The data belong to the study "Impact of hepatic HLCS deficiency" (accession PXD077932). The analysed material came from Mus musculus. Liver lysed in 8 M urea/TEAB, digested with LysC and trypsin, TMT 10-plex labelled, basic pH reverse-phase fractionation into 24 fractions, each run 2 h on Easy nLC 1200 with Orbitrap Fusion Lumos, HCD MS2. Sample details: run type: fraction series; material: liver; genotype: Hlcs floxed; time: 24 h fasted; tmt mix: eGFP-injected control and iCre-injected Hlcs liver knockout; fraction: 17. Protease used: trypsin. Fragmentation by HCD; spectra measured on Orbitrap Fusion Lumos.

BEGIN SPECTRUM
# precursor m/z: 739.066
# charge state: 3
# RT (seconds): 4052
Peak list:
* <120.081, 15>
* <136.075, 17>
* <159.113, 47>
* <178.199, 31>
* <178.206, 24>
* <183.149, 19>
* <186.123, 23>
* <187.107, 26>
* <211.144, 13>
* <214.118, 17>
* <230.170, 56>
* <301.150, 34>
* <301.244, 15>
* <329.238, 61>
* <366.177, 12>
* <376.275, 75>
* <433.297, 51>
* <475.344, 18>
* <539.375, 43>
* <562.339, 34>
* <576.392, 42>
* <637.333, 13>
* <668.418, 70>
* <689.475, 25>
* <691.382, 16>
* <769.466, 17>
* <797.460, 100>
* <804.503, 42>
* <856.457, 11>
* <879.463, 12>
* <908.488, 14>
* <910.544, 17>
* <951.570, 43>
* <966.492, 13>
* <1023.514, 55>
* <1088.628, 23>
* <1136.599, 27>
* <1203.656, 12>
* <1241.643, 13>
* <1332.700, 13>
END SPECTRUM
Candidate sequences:
  SVNVAEGLIEDHFDITVK(tmt) | 99%
PTMs: a TMT 6/10/11-plex tag on K18 | Molecular formula: C96[13C]4H160N23[15N]O32 | Cleavages seen: 12 of 17 | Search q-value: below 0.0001 | Residues the ladder does not order: S1-V2, A5-I9
Fragment ions:
376.275	y1
475.344	y2
576.392	y3
689.475	y4
804.503	y5
951.570	y6
1088.628	y7
1203.656	y8
1332.700	y9
908.488	y14(2+)
187.107	b2
301.150	b3
159.113	a2
120.081	imm F
230.170	tag ion